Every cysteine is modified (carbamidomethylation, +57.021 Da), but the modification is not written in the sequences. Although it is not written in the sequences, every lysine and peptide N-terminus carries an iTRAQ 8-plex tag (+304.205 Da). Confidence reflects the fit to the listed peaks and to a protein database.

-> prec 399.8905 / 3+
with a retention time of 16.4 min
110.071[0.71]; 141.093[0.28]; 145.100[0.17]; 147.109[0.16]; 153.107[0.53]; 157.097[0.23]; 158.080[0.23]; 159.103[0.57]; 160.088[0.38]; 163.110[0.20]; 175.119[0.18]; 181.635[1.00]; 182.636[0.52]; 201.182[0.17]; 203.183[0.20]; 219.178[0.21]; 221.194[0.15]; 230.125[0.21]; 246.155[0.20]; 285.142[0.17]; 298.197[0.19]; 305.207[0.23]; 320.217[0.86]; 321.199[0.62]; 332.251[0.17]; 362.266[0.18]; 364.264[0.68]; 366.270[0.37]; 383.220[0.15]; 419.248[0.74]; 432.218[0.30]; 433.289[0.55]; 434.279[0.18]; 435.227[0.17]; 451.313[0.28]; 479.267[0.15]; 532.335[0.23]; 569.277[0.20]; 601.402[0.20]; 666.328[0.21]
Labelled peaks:
175.119,y1
246.155,y2
432.218,y4
569.277,y5
285.142,y5²⁺
666.328,y6
419.248,b1
532.335,b2
601.402,a3
110.071,immonium H
Leading candidate: NLPHGEAR
Estimated probability: 99%
Mods: only the fixed ones | Chemical formula: C44[13C]7H84N17[15N]O15 | Theoretical neutral mass: 1196.6569 Da | Error: -6.0 ppm | Matched intensity: 24% | Bonds covered: 6 of 7 | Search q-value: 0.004 | Observed mass: 1196.650 Da | Termini: one end was not made by the enzyme | Residues the ladder does not order: G5-E6

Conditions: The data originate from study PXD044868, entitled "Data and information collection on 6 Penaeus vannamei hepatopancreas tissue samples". Sample: Penaeus vannamei. The sample: material: hepatopancreas; treatment: white spot syndrome virus infection; time: 12 h post infection. Protein cleavage by trypsin. Data were collected on Q Exactive HF.